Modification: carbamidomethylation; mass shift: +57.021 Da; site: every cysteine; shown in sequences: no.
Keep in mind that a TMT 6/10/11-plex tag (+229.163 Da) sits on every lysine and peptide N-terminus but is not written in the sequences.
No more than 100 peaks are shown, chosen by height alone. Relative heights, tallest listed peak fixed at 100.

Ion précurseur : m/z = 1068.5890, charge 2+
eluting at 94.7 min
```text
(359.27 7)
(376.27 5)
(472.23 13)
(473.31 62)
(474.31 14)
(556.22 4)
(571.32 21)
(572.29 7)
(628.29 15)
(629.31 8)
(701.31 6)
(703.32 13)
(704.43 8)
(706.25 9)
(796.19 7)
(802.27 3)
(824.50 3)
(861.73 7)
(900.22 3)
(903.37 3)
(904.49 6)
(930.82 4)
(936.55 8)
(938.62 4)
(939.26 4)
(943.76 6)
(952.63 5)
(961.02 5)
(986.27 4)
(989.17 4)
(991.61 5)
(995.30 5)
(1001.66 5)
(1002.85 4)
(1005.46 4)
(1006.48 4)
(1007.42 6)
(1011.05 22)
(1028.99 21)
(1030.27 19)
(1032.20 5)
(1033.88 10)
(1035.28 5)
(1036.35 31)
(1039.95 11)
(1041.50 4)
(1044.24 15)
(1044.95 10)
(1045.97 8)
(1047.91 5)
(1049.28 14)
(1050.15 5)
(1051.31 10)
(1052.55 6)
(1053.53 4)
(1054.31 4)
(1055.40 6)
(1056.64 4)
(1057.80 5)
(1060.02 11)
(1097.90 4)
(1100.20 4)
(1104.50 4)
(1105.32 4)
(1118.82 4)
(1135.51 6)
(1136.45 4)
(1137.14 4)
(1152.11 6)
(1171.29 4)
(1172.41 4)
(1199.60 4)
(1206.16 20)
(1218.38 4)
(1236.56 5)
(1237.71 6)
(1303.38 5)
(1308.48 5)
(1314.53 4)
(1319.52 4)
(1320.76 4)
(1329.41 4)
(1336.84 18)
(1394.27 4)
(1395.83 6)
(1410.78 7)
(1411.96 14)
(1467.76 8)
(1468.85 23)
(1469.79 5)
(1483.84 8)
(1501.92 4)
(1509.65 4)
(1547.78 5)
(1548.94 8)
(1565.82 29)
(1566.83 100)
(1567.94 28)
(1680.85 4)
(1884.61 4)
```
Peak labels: 376.27 -> y1+; 473.31 -> y2+; 472.23 -> b2+; 571.32 -> b3+; 628.29 -> b4+; 1006.48 -> b8+; 1135.51 -> b9+; 1236.56 -> b10+; 556.22 -> y3-H3PO4+; 703.32 -> y4-H3PO4+; 1410.78 -> y11-H3PO4+; 1467.76 -> y12-H3PO4+; 1547.78 -> y12-H2O+; 1566.83 -> y13-H3PO4+; 706.25 -> y10++ or y11-H3PO4++; 1565.82 -> y12+ or b13-H3PO4+; 474.31 -> y2+ M+1; 572.29 -> b3+ M+1; 629.31 -> b4+ M+1; 1136.45 -> b9+ M+1; 1567.94 -> y13-H3PO4+ M+1
Peptide call: ELVGPPLAETVFT[+79.9663]PK
How sure: 98%
Could also be: -
Modifications: phosphorylation on T13; Elemental formula: C91[13C]8H161N18[15N]2O29P; Monoisotopic mass: 2135.1685 Da; Bonds covered: 8 of 14; Protein: E3 SUMO-protein ligase RanBP2 (RANBP2, P49792); Location: 1384-1398; Observed mass: 2135.163 Da; Order not fixed by the main ion series: E1-L2, P5-A8, V11-T13

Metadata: The biological material was derived from Homo sapiens. The study examines how short (3 h) amino acid withdrawal remodels the phosphoproteome of cytosolic and nuclear fractions of HEK293T cells. Fractionated samples from fed and starved cells were combined by TMT labelling, enriched for phosphopeptides and split into high-pH fractions. Sample conditions: strain: HEK293T; material: cells; extract: phosphopeptide enrichment (Fe-NTA); fraction: 6. The proteins underwent trypsin digestion. Mass spectrometer: Orbitrap Fusion Lumos. Fragmentation method: CID. Fragment m/z values are accurate only to about 0.5.